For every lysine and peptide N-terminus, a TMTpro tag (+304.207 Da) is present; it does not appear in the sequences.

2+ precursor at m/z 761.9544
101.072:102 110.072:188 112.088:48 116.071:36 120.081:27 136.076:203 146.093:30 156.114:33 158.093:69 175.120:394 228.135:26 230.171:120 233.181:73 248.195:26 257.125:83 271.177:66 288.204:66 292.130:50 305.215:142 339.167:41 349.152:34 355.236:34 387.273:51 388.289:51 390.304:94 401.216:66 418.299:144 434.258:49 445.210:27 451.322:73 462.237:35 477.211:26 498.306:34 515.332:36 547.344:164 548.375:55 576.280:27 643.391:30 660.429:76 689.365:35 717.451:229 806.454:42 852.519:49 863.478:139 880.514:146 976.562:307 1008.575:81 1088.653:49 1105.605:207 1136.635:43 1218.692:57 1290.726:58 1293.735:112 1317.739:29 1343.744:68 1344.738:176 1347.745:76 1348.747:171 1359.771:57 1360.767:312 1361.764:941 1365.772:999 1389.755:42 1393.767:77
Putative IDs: {"IELGYQQVLR": "high"}
Monoisotopic mass: 1521.8840 Da
Intensity explained: 41%
Cleavages seen: 9 of 9
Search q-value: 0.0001
Source protein: Guanylate-binding protein 3 (Gbp3, Q61107)
Location: 436-445
Precursor neutral mass: 1521.894 Da
Fragment annotation:
101.072  Q immonium
112.088  R-NH3 immonium
136.076  Y immonium
158.093  y1-NH3
175.120  y1
271.177  y2-NH3
288.204  y2
305.215  intact tag
349.152  internal GYQ
387.273  y3
390.304  a1
418.299  b1
462.237  internal LGYQ
477.211  internal GYQQ
498.306  y4-NH3
515.332  y4
547.344  b2
643.391  y5
660.429  b3
717.451  b4
806.454  y6
852.519  a5
863.478  y7
880.514  b5
976.562  y8
1008.575  b6
1105.605  y9
1136.635  b7

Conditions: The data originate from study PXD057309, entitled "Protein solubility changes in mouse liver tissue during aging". Sample: Mus musculus. The study examines how protein solubility changes in mouse liver with age, profiling soluble and insoluble (insolubilome) protein fractions. Liver tissue fractions from mice of different ages were TMT 18-plex labelled, pooled and fractionated, so each run holds all conditions. Protease used: trypsin. Fragmentation was carried out by HCD, with Orbitrap Exploris 480 as the instrument.